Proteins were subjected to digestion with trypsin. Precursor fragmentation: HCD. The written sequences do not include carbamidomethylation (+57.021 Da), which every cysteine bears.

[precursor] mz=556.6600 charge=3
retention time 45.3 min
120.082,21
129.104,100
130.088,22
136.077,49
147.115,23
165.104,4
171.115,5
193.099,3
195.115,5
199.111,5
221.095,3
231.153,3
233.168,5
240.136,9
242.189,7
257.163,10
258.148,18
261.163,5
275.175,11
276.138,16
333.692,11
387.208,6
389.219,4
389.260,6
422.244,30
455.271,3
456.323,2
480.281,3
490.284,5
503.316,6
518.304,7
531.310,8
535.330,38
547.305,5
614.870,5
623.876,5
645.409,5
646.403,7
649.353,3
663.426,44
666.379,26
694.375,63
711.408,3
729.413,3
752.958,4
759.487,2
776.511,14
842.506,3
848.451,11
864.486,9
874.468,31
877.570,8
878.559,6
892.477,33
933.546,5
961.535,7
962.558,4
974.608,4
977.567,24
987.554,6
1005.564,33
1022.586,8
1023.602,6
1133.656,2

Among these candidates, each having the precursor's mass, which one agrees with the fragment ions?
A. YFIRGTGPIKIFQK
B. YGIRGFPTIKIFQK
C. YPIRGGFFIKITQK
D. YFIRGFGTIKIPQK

Select B (YGIRGFPTIKIFQK).

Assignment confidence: 0.90
What each peak is:
120.082: immonium F
129.104: y1-H2O
130.088: y1-NH3
136.077: immonium Y
147.115: y1
171.115: internal-GI
193.099: a2
199.111: internal-PT
221.095: b2
233.168: internal-IF-CO
242.189: internal-IK
257.163: y2-H2O
258.148: y2-NH3
261.163: internal-IF
275.175: y2
276.138: internal-FQ
389.260: internal-KIF
422.244: y3
456.323: internal-TIKI
490.284: b4
518.304: y4-NH3
535.330: y4
547.305: b5
614.870: b11-H2O++
623.876: b11++
646.403: y5-NH3
663.426: y5
666.379: a6
694.375: b6
752.958: y13++
759.487: y6-NH3
776.511: y6
864.486: a8
874.468: b8-H2O
892.477: b8
974.608: y8
977.567: a9
987.554: b9-H2O
1005.564: b9
1133.656: b10